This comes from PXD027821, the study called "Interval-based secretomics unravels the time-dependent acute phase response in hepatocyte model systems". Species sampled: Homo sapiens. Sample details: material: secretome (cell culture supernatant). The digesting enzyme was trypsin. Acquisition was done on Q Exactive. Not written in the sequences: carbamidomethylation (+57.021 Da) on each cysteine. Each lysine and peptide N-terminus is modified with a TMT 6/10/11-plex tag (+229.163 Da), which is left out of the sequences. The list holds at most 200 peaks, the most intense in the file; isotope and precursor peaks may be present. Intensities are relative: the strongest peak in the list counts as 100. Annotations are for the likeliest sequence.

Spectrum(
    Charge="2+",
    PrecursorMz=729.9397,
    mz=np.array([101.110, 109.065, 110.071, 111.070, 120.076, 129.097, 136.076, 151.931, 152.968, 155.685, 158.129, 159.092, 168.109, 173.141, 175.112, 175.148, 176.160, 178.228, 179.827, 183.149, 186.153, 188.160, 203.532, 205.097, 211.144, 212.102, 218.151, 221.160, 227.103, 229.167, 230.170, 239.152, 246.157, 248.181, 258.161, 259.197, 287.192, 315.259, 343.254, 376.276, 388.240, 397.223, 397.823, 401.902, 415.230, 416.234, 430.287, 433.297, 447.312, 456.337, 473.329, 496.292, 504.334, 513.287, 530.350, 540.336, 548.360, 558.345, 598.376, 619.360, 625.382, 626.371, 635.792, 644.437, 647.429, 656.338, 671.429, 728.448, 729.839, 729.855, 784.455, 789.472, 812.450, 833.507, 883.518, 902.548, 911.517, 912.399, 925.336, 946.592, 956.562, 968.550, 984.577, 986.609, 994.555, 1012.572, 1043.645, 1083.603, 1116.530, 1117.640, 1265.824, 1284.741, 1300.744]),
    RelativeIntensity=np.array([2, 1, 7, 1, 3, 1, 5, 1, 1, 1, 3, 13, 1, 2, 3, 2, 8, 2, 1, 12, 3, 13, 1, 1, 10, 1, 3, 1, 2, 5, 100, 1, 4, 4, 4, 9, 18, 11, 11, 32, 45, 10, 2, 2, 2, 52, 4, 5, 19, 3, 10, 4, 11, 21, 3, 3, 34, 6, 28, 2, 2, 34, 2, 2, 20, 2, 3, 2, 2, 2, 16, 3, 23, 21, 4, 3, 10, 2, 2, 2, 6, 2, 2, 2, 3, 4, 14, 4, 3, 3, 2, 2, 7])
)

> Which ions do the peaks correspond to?
376.276 = y1 +K; 447.312 = y2 +A; 548.360 = y3 +T; 647.429 = y4 +V; 833.507 = y5 +W; 946.592 = y6 +I; 1043.645 = y7 +P; 287.192 = b1 +G; 416.234 = b2 +E; 513.287 = b3 +P; 626.371 = b4 +I; 812.450 = b5 +W; 911.517 = b6 +V; 1012.572 = b7 +T; 1083.603 = b8 +A; 430.287 = y2-NH3; 530.350 = y3-H2O; 994.555 = b7-H2O; 259.197 = a1; 388.240 = a2; 598.376 = a4; 784.455 = a5; 883.518 = a6; 984.577 = a7; 183.149 = internal PI-CO; 211.144 = internal PI; 227.103 = internal EP; 397.223 = internal PIW; 496.292 = internal PIWV; 159.092 = immonium W; 230.170 = cleaved tag

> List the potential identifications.
GEPIWVTAK (confident, 99%)